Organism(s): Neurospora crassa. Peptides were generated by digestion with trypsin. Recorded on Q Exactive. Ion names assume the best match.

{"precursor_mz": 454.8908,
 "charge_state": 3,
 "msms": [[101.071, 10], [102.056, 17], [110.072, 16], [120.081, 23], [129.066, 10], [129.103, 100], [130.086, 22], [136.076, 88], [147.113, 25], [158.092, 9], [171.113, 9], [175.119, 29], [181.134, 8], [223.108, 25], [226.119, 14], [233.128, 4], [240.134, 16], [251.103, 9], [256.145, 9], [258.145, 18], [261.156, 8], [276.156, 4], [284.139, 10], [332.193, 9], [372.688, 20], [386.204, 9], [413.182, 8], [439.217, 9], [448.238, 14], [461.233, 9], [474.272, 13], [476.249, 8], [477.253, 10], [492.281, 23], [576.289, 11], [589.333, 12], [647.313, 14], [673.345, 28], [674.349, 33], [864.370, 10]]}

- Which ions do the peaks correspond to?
  102.056 E immonium; 120.081 F immonium; 129.103 y1-H2O; 130.086 y1-NH3; 136.076 Y immonium; 147.113 y1; 171.113 b2; 258.145 y2-H2O; 276.156 y2; 386.204 internal GAEK; 439.217 y3

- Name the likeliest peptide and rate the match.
  LGAEKDYFYEK
Assignment confidence: 99%

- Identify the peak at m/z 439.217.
  At m/z 439.217 the ion is y3, which denotes the last 3 residues (YEK), charge 1+.